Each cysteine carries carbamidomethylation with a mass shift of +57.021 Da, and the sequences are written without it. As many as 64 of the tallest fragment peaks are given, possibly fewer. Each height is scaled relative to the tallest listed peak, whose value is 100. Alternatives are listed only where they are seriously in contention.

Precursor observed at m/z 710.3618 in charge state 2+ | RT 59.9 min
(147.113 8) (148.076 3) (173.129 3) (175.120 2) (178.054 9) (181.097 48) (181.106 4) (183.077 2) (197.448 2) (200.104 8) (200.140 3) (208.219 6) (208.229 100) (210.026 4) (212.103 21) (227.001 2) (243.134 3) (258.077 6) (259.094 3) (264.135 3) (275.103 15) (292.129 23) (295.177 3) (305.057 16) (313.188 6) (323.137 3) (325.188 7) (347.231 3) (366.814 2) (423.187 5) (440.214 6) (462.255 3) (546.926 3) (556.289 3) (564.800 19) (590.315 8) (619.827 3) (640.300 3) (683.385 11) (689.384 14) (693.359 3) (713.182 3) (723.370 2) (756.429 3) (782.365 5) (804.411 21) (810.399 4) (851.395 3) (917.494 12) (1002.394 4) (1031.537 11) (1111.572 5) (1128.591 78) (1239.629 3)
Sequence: YQPNIDVQDSIK (confidence 99%)
Elemental formula: C62H98N16O22
Calculated monoisotopic mass: 1418.7042 Da
Bonds covered: 9 of 11
Protein's organism: Mus musculus
Measured neutral mass: 1418.709 Da
Stretches of unproven order: Y1-Q2, S10-I11
What each peak is: y1 at 147.113, y3 at 347.231, y4 at 462.255, y5 at 590.315, y6 at 689.384, y7 at 804.411, y8 at 917.494, y9 at 1031.537, y10 at 1128.591, y10 2+ at 564.800, b2 at 292.129, y10-NH3 at 1111.572, y10-NH3 2+ at 556.289, y11-NH3 at 1239.629, y11-H2O 2+ at 619.827, b2-NH3 at 275.103, a2 at 264.135, internal-PN at 212.103, internal-PNI at 325.188, internal-PNID at 440.214

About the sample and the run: Source organism: Mus musculus. Sample details: material: cerebrospinal fluid. The peptides result from digestion with trypsin. Acquisition: HCD on Q Exactive HF.